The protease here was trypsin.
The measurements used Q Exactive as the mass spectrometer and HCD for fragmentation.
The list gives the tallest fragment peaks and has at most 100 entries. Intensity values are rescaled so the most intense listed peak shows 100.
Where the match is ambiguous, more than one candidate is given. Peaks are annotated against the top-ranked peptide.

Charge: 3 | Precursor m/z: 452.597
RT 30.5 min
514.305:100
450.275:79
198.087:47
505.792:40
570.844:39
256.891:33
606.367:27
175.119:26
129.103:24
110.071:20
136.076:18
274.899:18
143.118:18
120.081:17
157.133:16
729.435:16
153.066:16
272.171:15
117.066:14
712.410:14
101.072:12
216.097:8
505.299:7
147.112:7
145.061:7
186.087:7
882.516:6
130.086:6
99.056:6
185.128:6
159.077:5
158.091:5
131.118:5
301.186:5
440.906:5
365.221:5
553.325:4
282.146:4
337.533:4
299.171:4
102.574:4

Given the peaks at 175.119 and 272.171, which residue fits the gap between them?
They sit 97.052 apart, and that matches proline (P) (residue mass 97.053).

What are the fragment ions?
175.12 y1, 272.17 y2, 729.44 y6, 365.22 y6 2+, 450.28 y8 2+, 514.31 y9 2+, 570.84 y10 2+, 606.37 y11 2+, 145.06 b2, 216.10 b3, 158.09 y1-NH3, 712.41 y6-NH3, 882.52 y8-NH3, 505.30 y9-H2O 2+, 505.79 y9-NH3 2+, 198.09 b3-H2O, 117.07 a2, 157.13 int AL-CO, 159.08 int SA, 185.13 int AL, 186.09 int QG, 299.17 int LQG, 101.07 Imm-Q

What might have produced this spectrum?
GSALQGISTLRPR
ID confidence: firm
Competing matches: none

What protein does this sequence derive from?
Large ribosomal subunit protein eL34A (RPL34A, P87262), residues 48 to 60; it is shared, with other genes numbering 1.

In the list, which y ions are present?
y1, y2, y6, y8, y9, y10 and y11.

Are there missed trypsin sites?
Zero missed sites.